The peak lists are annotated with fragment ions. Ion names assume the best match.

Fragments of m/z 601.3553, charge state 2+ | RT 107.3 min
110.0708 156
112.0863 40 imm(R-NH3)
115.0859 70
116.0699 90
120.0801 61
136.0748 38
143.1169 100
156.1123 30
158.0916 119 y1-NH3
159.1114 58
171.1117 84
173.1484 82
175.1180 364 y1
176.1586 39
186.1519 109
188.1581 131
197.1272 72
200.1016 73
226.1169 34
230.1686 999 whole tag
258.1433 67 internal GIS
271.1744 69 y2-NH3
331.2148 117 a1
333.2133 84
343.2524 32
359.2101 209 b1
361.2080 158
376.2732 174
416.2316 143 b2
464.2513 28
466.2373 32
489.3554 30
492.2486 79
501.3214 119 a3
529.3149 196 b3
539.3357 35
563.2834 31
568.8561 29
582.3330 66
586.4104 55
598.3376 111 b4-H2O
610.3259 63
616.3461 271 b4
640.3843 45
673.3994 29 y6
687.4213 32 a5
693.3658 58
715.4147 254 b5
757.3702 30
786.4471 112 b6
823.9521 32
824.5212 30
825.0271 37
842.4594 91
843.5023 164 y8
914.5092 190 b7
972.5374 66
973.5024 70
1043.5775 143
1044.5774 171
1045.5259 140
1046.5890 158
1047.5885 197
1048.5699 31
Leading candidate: (+229.16)-EGISVAQIR, probability 0.99
Modifications: a TMT 6/10/11-plex tag on the N-terminus
Elemental formula: C49[13C]4H93N14[15N]O16
Monoisotopic mass: 1200.7029 Da
Precursor error: -5.7 ppm
Explained intensity: 51%
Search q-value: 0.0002
Taxon: Rattus norvegicus
Order not fixed by the main ion series: none

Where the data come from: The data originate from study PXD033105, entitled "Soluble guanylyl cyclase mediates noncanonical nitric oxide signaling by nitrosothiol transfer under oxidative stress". The study covers Mus musculus and Rattus norvegicus. Digestion of the proteins employed trypsin. Instrument of acquisition: Q Exactive HF.